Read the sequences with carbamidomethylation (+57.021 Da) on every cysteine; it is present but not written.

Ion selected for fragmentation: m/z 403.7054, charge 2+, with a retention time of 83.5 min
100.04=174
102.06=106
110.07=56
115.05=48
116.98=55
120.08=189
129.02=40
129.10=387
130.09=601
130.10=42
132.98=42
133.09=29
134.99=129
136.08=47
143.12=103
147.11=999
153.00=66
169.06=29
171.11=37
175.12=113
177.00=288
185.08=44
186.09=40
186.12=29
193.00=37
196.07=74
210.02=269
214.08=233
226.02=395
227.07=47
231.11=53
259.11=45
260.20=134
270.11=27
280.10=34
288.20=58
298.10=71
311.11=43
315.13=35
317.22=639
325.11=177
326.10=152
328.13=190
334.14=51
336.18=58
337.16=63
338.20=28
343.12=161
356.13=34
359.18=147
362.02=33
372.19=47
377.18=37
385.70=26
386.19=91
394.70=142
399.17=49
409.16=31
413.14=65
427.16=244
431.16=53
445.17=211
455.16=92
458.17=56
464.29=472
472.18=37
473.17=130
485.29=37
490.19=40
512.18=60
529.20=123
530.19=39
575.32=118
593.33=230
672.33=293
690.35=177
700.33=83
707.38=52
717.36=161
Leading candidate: (+27.99)-ANEFGIK (fairly confident)
Modifications: formylation on the N-terminus
Calculated monoisotopic mass: 805.3970 Da
Intensity explained: 58%
Bond coverage: 6 of 6
Protein: Prohibitin-1 (PHB1, P40961)
Residues: 160-166
Species: Saccharomyces cerevisiae
Neutral mass: 805.396 Da
Peak identities:
b(1)+	100.04
E immonium	102.06
F immonium	120.08
y(1)-H2O+	129.10
y(1)-NH3+	130.09
internal GI-CO	143.12
y(1)+	147.11
internal GI	171.11
a(2)+	186.09
b(2)-H2O+	196.07
b(2)+	214.08
y(2)+	260.20
a(3)+	315.13
y(3)+	317.22
b(3)-H2O+	325.11
b(3)-NH3+	326.10
internal EFG	334.14
b(3)+	343.12
parent-H2O++	394.70
y(4)+	464.29
b(4)-H2O+	472.18
b(4)-NH3+	473.17
b(4)+	490.19
b(5)-H2O+	529.20
b(5)-NH3+	530.19
y(5)-H2O+	575.32
y(5)+	593.33
y(6)-NH3+	690.35
y(6)+	707.38

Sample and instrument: The sample comes from Saccharomyces cerevisiae. Sample conditions: material: mitochondria. Enzymatic digestion was performed using trypsin. The spectra were recorded on Orbitrap Exploris 480.